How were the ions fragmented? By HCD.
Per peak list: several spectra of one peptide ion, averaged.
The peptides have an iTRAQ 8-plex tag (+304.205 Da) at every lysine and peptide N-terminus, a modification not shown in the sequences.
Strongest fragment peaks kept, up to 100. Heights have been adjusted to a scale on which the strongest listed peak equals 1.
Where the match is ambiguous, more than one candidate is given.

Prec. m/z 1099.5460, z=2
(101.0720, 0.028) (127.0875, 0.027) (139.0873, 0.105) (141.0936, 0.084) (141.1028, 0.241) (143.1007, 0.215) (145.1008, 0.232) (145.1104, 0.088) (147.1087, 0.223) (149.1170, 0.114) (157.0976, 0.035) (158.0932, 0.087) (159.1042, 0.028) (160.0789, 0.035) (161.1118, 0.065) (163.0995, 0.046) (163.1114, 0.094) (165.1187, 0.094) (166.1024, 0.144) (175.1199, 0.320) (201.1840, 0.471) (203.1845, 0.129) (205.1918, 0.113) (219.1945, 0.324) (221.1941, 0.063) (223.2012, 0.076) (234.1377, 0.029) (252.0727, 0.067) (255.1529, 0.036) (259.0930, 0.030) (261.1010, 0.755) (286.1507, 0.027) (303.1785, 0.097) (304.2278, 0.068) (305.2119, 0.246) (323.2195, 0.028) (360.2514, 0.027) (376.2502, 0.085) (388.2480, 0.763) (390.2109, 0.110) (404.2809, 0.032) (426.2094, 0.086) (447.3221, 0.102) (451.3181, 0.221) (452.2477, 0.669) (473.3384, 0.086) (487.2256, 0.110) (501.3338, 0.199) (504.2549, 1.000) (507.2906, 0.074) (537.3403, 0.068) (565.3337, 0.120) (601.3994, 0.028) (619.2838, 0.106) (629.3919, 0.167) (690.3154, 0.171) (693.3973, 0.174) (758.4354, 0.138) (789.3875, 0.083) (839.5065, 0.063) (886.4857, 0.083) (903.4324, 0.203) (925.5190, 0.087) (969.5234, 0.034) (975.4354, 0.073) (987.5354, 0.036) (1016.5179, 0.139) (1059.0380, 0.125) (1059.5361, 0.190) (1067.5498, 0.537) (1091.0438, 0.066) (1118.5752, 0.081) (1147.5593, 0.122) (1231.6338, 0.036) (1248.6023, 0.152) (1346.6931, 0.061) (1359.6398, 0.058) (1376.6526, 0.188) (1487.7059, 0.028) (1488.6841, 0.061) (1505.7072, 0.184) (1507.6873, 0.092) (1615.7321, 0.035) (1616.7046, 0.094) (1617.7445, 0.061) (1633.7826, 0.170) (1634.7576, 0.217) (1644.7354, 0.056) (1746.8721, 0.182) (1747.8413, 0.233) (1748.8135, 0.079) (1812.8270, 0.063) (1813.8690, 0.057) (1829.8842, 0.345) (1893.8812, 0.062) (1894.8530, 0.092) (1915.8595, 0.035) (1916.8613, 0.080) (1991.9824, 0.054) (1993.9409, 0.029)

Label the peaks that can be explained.
175.1199 y1+ +R, 303.1785 y3+ +GA, 390.2109 y4+ +S, 504.2549 y5+ +N, 619.2838 y6+ +D, 690.3154 y7+ +A, 789.3875 y8+ +V, 903.4324 y9+ +N, 1016.5179 y10+ +L, 1147.5593 y11+ +M, 1248.6023 y12+ +T, 1376.6526 y13+ +Q, 1505.7072 y14+ +E, 1633.7826 y15+ +Q, 452.2477 b1+ +M(ox), 565.3337 b2+ +I, 693.3973 b3+ +Q, 158.0932 y1-NH3+, 286.1507 y3-NH3+, 487.2256 y5-NH3+, 1359.6398 y13-NH3+, 1487.7059 y14-H2O+, 1488.6841 y14-NH3+, 501.3338 b2-CH4SO+, 629.3919 b3-CH4SO+, 758.4354 b4-CH4SO+, 886.4857 b5-CH4SO+, 987.5354 b6-CH4SO+, 1118.5752 b7-CH4SO+, 537.3403 a2+, 1067.5498 precursor-CH4SO++, 1091.0438 precursor-NH3++, 101.0720 immonium Q, 305.2119 cleaved tag

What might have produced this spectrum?
* M(ox)IQEQTMLNVADNSGAR | 99%

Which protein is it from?
Large ribosomal subunit protein uL14 (rplN, P0ADY3), residues 1 to 17.

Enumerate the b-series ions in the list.
b1, b2 and b3.